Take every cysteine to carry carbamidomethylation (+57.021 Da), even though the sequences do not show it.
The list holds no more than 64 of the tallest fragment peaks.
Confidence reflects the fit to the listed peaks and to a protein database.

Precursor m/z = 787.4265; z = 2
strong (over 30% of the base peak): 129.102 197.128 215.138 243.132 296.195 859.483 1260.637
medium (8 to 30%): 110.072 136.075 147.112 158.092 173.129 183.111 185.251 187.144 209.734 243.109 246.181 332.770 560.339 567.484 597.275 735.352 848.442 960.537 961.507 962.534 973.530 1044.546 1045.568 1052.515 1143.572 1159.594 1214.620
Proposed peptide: LTVTDANGEINTVVK, probability 99%
Modified residues: none | Protein match: Gliding motility-associated C-terminal domain-containing protein (SAMN05444388_102306, A0A1M5IYK5) | Residues: 105-119 | Organism: Flavobacterium johnsoniae | Order taken from the database: L1-T2, D5-A6, G8-I10, N11-V13
Fragment matches:
  147.112 y1
  246.181 y2
  560.339 y5
  859.483 y8
  973.530 y9
  1159.594 y11
  1260.637 y12
  215.138 b2
  129.102 y1-H2O
  197.128 b2-H2O
  296.195 b3-H2O
  187.144 a2
  243.109 internal-ANG
  243.132 internal-EI

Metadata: Sample from Flavobacterium johnsoniae. Peptides were generated by digestion with trypsin. Data acquired on Q Exactive Plus. Note that fragments of known charge are reported as if singly charged.